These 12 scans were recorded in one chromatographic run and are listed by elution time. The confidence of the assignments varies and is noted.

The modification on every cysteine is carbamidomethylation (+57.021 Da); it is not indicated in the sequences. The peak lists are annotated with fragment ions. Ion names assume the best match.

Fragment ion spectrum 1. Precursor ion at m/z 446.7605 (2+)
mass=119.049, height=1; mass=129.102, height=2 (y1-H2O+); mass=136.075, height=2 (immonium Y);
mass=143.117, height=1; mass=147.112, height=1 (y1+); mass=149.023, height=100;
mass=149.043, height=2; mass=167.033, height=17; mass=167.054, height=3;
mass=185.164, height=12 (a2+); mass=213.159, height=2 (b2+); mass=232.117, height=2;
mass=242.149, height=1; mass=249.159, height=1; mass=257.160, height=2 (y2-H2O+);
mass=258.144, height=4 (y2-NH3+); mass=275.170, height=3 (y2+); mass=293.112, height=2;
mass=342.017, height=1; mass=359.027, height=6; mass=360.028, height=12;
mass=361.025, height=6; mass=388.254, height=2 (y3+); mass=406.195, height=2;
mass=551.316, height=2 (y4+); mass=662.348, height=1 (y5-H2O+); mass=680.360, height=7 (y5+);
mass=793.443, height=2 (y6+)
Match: VIEYIQK, confident, 99%
Mods: none
Calculated mass: 891.5066 Da
Intensity explained: 21%

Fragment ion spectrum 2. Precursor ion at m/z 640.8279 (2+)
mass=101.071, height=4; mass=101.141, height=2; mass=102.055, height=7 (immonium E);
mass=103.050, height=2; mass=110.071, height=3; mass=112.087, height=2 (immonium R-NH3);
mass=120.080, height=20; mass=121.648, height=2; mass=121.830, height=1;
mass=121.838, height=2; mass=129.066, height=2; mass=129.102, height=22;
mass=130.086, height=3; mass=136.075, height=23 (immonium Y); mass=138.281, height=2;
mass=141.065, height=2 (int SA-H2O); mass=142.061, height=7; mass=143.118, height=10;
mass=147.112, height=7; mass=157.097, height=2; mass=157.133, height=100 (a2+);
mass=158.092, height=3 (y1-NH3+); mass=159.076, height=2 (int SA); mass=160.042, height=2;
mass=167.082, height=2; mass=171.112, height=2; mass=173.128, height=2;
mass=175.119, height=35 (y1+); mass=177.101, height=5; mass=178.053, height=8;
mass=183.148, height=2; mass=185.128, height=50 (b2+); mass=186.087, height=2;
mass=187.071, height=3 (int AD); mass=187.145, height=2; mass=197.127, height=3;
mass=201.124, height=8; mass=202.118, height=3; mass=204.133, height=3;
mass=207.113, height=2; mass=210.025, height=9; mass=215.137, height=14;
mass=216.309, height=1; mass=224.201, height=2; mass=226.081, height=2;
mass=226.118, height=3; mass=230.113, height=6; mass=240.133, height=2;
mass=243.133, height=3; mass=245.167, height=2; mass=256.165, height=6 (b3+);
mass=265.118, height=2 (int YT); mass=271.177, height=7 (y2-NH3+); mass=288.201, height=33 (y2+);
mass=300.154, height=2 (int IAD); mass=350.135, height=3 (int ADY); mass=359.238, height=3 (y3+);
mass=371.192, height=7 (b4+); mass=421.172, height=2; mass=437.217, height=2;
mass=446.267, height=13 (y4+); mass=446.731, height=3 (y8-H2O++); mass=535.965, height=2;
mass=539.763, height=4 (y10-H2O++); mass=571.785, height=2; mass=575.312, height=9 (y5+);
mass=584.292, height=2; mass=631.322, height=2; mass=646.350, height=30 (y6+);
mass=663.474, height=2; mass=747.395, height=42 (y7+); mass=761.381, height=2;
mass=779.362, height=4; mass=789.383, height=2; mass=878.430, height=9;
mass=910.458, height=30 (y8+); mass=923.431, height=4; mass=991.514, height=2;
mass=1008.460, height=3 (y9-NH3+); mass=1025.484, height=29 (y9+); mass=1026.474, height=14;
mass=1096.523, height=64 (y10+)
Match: AIADYTAESALR, confident, 99%
Mods: none
Calculated mass: 1279.6408 Da
Intensity explained: 69%

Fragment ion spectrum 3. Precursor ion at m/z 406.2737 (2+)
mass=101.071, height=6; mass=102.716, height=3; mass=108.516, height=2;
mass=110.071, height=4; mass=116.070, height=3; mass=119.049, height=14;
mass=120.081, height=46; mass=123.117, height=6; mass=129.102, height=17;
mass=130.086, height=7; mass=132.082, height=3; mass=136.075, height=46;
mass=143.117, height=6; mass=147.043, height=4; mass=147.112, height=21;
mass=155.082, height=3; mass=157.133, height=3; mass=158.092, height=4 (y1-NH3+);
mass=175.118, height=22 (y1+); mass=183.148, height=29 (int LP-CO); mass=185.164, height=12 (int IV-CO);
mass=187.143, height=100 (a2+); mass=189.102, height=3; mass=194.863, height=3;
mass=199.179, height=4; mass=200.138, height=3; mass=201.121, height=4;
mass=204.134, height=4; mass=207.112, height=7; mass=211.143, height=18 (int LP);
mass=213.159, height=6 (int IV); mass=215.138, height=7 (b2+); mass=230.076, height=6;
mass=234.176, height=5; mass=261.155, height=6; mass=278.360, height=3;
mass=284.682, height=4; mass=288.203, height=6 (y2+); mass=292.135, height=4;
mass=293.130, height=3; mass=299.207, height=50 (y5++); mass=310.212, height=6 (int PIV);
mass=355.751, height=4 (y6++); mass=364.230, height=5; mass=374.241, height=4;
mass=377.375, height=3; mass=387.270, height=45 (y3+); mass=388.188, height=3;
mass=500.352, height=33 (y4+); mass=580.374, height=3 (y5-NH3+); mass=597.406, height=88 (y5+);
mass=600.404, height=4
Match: TLPIVLR, confident, 99%
Mods: none
Calculated mass: 810.5327 Da
Intensity explained: 62%

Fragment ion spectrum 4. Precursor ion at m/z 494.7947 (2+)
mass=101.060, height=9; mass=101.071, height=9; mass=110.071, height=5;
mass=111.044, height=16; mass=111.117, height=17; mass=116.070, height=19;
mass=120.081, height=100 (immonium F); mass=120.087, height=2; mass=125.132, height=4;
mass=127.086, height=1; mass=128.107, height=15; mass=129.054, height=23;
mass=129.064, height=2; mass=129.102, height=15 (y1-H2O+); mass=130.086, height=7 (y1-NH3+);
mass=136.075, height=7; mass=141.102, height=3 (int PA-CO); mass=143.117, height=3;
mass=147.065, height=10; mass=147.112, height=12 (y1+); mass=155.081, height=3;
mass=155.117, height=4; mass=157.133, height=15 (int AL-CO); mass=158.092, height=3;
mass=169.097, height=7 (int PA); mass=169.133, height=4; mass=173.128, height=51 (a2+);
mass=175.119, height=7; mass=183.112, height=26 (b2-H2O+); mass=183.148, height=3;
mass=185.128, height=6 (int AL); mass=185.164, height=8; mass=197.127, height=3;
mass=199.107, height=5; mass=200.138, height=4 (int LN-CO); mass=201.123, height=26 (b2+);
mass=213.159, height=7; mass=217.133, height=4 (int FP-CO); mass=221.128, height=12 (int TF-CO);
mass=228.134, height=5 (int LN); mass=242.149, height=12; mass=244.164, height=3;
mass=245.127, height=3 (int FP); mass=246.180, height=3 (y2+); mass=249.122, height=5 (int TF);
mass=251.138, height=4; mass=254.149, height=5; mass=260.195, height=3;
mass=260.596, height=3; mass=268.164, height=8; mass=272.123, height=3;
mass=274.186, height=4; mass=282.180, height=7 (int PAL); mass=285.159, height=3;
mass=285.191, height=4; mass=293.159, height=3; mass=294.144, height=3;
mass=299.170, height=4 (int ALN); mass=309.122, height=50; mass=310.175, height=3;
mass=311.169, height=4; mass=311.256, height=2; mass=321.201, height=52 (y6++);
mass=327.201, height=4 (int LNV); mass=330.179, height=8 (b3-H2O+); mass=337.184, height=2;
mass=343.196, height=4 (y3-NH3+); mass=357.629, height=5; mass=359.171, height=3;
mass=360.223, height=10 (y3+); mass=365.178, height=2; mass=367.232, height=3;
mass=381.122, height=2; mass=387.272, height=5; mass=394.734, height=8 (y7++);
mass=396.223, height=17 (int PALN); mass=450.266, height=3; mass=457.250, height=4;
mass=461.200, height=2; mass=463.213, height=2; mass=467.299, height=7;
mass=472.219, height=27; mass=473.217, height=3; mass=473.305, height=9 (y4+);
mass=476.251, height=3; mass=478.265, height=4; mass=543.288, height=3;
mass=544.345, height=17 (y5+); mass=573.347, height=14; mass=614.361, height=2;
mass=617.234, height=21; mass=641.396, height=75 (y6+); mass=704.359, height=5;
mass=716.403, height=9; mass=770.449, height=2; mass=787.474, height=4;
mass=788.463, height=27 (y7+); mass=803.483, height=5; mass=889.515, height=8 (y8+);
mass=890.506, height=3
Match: VTFPALNVK, confident, 99%
Mods: none
Calculated mass: 987.5753 Da
Intensity explained: 55%

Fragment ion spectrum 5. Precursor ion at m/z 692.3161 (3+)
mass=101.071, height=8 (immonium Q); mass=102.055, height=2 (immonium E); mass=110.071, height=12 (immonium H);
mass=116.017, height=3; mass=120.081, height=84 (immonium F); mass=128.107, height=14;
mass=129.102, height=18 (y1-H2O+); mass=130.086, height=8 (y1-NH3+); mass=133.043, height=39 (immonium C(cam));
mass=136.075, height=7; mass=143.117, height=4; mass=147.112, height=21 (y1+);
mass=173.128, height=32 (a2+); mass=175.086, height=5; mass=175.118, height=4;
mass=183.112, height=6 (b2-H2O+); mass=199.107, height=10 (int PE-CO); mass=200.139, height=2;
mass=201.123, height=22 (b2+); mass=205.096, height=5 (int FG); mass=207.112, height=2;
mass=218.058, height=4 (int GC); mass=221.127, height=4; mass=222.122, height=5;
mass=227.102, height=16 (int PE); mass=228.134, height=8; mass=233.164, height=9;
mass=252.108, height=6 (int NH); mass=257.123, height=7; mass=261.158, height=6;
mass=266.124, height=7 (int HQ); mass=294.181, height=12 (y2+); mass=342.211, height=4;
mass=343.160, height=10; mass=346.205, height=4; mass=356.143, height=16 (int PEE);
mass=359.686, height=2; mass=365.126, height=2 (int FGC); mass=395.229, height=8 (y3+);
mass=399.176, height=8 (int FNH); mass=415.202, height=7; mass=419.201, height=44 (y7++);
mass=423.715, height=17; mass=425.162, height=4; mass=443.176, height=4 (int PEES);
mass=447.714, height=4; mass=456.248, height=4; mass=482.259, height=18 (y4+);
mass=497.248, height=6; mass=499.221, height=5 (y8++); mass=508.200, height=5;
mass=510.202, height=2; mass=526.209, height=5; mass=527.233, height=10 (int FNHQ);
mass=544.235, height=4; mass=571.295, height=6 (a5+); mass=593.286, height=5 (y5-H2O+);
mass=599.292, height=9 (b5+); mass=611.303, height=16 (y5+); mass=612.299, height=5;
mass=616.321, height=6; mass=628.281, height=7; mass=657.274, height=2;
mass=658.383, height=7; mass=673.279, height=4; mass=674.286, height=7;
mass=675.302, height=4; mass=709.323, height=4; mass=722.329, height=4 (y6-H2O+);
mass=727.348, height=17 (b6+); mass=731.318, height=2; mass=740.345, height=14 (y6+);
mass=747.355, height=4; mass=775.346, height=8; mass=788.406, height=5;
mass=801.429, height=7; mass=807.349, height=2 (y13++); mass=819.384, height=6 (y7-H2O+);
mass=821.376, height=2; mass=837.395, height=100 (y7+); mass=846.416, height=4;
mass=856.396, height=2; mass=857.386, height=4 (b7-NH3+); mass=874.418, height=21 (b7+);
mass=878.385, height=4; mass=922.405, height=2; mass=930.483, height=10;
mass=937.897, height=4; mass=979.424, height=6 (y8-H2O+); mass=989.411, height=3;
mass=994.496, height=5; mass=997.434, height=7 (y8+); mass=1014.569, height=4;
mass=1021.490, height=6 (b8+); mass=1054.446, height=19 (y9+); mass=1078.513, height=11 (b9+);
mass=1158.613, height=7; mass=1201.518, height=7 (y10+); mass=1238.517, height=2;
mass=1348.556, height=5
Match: VTFNHQFFGCPEESTFK, confident, 99%
Mods: only the fixed ones
Calculated mass: 2073.9255 Da
Intensity explained: 71%

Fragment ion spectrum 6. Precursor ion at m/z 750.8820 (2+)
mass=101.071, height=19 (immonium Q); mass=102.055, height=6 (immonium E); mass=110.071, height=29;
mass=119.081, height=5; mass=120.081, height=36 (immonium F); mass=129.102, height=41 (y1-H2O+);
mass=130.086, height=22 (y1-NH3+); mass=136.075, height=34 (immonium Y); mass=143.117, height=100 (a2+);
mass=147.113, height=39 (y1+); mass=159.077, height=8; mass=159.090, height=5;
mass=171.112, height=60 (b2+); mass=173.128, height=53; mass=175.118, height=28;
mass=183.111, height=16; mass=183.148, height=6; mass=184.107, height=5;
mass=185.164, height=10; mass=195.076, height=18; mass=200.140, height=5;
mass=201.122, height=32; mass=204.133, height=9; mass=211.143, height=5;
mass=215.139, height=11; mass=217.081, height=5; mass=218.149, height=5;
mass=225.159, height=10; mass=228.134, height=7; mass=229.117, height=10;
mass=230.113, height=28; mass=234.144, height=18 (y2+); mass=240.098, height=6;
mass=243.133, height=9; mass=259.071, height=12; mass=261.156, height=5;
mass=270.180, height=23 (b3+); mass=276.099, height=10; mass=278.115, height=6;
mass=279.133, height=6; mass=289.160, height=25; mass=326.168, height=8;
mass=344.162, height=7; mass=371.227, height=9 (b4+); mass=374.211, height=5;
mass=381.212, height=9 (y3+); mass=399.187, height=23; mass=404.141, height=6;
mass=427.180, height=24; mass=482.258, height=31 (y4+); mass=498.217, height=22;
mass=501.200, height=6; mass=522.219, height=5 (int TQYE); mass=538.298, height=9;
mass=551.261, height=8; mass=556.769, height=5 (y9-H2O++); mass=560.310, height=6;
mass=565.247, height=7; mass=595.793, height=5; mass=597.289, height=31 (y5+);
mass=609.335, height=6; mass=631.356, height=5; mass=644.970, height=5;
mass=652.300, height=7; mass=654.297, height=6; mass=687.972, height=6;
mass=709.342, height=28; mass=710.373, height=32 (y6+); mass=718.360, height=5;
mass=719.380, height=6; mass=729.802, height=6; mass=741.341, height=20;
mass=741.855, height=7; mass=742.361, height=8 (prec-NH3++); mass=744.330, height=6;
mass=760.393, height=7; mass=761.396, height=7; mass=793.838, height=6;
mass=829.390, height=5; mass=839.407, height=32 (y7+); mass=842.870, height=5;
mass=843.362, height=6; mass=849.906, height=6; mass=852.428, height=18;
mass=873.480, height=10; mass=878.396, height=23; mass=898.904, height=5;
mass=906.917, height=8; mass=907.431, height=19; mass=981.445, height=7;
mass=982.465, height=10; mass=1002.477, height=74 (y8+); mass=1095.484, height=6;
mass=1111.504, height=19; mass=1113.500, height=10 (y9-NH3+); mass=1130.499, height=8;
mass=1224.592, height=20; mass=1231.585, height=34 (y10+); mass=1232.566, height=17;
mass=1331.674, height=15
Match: GIVTQYEIDTFSK, confident, 99%
Mods: none
Calculated mass: 1499.7508 Da
Intensity explained: 44%

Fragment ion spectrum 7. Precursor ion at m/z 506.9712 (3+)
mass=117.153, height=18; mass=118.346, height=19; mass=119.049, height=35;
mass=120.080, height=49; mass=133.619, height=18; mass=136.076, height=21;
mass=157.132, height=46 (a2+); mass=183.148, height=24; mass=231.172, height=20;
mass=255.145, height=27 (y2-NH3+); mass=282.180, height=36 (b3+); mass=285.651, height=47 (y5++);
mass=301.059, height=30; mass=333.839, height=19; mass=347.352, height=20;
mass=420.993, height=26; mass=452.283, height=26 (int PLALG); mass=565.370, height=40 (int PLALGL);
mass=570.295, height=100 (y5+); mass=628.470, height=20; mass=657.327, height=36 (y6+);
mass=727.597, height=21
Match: AIPLALGLLSPSNPR, tentative, 60%

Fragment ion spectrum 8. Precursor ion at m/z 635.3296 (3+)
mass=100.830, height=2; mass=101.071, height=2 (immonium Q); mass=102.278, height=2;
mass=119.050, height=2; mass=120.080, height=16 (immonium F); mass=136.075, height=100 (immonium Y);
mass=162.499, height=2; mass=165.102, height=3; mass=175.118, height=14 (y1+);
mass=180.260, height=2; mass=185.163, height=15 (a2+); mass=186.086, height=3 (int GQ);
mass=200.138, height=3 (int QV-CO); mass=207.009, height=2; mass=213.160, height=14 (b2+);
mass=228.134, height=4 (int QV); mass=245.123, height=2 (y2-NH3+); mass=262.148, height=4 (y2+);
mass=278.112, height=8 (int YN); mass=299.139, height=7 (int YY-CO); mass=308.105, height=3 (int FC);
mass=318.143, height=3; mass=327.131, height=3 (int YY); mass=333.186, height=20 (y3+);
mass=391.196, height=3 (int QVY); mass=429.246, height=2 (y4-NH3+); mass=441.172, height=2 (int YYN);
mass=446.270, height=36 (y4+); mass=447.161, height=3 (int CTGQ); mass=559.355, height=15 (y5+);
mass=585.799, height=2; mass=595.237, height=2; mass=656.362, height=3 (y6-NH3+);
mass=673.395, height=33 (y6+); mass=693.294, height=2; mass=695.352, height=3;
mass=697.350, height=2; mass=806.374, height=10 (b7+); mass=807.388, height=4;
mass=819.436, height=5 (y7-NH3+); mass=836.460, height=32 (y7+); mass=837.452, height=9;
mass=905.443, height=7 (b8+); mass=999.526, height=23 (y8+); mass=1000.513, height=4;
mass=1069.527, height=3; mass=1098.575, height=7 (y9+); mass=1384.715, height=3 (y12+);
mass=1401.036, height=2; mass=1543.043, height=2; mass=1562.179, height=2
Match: IVFCTGQVYYNLIASR, confident, 99%
Mods: only the fixed ones
Calculated mass: 1902.9662 Da
Intensity explained: 88%

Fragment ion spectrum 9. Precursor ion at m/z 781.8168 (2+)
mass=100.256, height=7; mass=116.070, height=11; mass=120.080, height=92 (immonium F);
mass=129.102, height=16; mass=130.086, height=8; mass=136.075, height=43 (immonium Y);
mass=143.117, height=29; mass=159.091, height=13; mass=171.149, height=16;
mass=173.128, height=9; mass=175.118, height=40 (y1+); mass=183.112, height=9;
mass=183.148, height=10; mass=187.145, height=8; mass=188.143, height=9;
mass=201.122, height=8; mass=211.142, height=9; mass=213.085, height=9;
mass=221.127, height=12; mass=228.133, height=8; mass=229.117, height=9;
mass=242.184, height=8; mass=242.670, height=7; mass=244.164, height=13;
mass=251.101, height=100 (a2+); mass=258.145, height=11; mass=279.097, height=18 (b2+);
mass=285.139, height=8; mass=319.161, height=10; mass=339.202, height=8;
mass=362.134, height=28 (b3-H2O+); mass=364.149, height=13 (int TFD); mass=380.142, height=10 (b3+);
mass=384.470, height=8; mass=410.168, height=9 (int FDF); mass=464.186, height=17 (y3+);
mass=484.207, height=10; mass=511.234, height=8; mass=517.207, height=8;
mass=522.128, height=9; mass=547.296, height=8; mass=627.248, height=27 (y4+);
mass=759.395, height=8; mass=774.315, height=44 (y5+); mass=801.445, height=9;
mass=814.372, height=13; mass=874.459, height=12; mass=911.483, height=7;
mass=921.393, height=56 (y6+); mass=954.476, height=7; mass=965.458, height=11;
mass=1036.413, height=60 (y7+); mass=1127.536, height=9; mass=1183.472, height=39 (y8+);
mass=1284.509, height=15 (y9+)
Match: DYTFDFFYCER, confident, 99%
Mods: only the fixed ones
Calculated mass: 1561.6184 Da
Intensity explained: 61%

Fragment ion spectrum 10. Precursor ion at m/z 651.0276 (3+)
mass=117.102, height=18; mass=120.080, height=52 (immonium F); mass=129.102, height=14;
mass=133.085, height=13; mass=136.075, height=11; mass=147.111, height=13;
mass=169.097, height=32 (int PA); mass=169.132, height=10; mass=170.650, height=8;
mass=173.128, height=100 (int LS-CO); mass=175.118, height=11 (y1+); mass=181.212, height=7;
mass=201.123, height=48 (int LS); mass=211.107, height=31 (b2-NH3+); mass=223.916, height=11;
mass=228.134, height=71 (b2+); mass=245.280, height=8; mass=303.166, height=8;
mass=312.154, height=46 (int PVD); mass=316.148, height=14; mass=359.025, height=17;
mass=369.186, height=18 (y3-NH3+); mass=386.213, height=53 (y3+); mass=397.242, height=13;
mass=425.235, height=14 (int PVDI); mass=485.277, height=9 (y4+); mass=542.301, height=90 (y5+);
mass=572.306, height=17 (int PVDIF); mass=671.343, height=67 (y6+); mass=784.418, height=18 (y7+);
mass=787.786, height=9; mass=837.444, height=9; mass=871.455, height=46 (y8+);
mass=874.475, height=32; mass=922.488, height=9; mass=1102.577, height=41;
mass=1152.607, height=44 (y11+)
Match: VQPVDIFPALSLEGVPNR, fairly confident, 90%
Mods: none
Calculated mass: 1950.0575 Da
Intensity explained: 74%

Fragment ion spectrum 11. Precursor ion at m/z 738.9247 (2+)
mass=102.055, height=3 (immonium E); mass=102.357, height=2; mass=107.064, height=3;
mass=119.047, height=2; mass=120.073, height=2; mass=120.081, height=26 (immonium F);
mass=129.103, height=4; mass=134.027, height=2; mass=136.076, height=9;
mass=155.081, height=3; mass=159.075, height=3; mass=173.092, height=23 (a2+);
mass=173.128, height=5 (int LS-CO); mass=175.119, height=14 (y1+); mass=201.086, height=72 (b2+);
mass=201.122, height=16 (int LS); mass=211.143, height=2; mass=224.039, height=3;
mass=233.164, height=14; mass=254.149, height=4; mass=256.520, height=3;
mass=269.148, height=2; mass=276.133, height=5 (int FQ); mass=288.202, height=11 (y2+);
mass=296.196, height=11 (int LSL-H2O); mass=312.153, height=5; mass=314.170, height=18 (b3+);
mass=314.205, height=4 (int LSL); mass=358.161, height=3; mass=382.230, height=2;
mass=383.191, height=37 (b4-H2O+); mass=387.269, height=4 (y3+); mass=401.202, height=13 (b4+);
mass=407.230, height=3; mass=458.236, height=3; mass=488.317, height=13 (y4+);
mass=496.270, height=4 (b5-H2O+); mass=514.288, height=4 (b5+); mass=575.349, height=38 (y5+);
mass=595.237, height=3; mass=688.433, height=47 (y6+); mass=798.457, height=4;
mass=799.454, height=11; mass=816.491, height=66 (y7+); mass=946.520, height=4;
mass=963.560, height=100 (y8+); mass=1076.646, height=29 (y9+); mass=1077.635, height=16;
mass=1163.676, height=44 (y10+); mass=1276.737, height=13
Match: AELSLFQLSTVLR, confident, 99%
Mods: none
Calculated mass: 1475.8348 Da
Intensity explained: 83%

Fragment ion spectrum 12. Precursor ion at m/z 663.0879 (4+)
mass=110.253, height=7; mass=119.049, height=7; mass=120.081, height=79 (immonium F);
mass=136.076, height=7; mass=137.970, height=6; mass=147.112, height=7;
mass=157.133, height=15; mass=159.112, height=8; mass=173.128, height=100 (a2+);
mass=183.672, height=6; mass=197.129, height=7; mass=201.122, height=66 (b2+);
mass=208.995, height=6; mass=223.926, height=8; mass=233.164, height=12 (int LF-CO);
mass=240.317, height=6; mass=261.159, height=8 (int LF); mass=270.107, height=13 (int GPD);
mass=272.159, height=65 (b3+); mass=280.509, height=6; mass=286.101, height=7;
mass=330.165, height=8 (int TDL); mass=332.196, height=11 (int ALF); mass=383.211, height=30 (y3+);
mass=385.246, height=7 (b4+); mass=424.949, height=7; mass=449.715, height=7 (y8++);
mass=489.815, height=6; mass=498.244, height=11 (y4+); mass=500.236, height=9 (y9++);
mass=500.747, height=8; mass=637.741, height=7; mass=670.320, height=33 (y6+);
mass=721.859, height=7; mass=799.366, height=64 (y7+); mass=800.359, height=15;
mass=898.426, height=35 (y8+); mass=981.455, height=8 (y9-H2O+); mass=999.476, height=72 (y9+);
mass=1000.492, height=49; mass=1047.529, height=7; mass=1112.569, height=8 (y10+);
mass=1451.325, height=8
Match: SLALFLGPDFM(+15.99)TDLITVETADHAR, fairly confident, 90%
Mods: oxidation on M11
Calculated mass: 2648.3156 Da
Intensity explained: 75%

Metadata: Organisms in this study: Dictyostelium discoideum and Salmonella enterica subsp. enterica serovar Typhimurium str. 14028S. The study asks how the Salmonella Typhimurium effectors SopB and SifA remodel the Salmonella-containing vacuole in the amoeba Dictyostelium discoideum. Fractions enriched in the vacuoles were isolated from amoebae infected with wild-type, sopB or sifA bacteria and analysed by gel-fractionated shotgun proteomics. The sample: fraction: gel slice 3. Protein digestion was performed with trypsin. Instrument and fragmentation method: Q Exactive, HCD.